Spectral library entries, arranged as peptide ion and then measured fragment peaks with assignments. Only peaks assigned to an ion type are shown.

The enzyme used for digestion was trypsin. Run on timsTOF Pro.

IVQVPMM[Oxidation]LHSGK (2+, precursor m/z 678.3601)
916.437=100 y8
341.217=47 b3
1015.498=23 y9
1143.566=19 y10
563.272=15 y10-H2O²⁺
626.275=6 PMM[Oxidation]LH internal
819.380=6 y7
688.341=6 y6
899.424=5 y8-NH3
323.205=5 b3-H2O
440.281=5 b4
376.134=4 PMM[Oxidation] internal
755.381=4 y7-CH4SO
449.712=4 y8-H2O²⁺
951.502=3 y9-CH4SO
621.824=3 y11²⁺
1126.528=3 y10-NH3
898.419=2 y8-H2O
410.207=1 y4-H2O
485.217=1 M[Oxidation]LHS internal
1079.569=1 y10-CH4SO
Reliability: 95%

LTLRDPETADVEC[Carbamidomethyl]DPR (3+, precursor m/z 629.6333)
676.268=100 y5
890.364=73 y7
775.337=57 y6
825.445=56 b7
1112.552=53 b10
272.169=53 y2
599.350=35 b5
926.490=33 b8
961.405=28 y8
547.228=24 y4
997.528=19 b9
836.886=18 y14²⁺
1062.443=14 y9
556.784=14 b10²⁺
1773.795=9 y15
797.446=9 a7
878.903=9 y15-NH3²⁺
908.486=7 b8-H2O
1094.528=7 b10-H2O
288.116=7 TAD internal
872.364=7 y7-H2O
404.718=6 b7-NH3²⁺
548.273=6 b10-NH3²⁺
339.703=5 b6-H2O²⁺
499.267=5 b9²⁺
547.777=5 b10-H2O²⁺
1211.610=4 b11
413.226=4 b7²⁺
799.859=4 b14-NH3²⁺
490.260=3 b9-H2O²⁺
348.706=3 b6²⁺
387.095=3 EC[Carbamidomethyl]D-H2O internal
771.339=3 y13-H2O²⁺
658.257=3 y5-H2O
405.106=3 EC[Carbamidomethyl]D internal
514.212=3 PETAD internal
979.517=3 b9-H2O
255.144=3 y2-NH3
696.408=3 b6
661.830=2 b12-H2O²⁺
Reliability: 99%

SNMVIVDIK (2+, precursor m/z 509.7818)
587.374=100 y5
474.291=30 y4
375.220=30 y3
686.449=25 y6
817.480=24 y7
316.094=21 b3-NH3
328.184=20 IVD internal
260.194=17 y2
427.253=14 VIVD internal
344.198=10 MVI internal
569.356=8 y5-H2O
315.112=5 b3-H2O
668.428=4 y6-H2O
443.264=2 MVIV internal
358.195=2 y3-NH3
914.495=2 y8-NH3
Reliability: 99%

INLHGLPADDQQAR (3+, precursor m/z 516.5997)
732.324=100 y6
535.297=84 b5
502.272=79 y4
648.379=68 b6
617.299=58 y5
803.366=50 y7
485.244=36 y4-NH3
900.412=33 y8
484.262=23 y4-H2O
620.384=23 a6
630.361=19 b6-H2O
374.214=19 y3
507.301=18 a5
882.392=17 y8-H2O
715.293=17 y6-NH3
478.274=13 b4
422.211=10 NLHG internal
300.638=9 y5-NH3²⁺
246.155=9 y2
518.265=9 b5-NH3
600.272=9 y5-NH3
399.147=8 PADD internal
1070.509=8 y10
816.468=6 b8
357.189=5 y3-NH3
604.288=4 y11²⁺
1189.560=3 y11-H2O
229.128=3 y2-NH3
786.327=3 y7-NH3
595.787=3 y11-NH3²⁺
745.438=3 b7
Reliability: 99%

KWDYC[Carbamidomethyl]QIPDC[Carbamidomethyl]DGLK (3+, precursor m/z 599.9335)
804.352=100 y7
881.358=27 b6
753.301=21 b5
707.301=16 y6
593.271=10 b4
592.275=10 y5
545.162=8 PDC[Carbamidomethyl]DG internal
317.215=8 y3
786.349=5 y7-H2O
853.363=4 a6
658.245=4 PDC[Carbamidomethyl]DGL internal
439.129=4 DYC[Carbamidomethyl] internal
917.441=4 y8
452.159=4 YC[Carbamidomethyl]Q internal
567.184=4 DYC[Carbamidomethyl]Q internal
289.094=4 C[Carbamidomethyl]Q internal
565.272=4 a4
430.213=3 b3
994.432=2 b7
432.179=2 b6-H2O²⁺
432.242=2 y4
488.143=2 PDC[Carbamidomethyl]D internal
393.676=2 y7-H2O²⁺
412.194=2 b3-H2O
413.177=1 b3-NH3
625.208=1 WDYC[Carbamidomethyl] internal
Reliability: 99%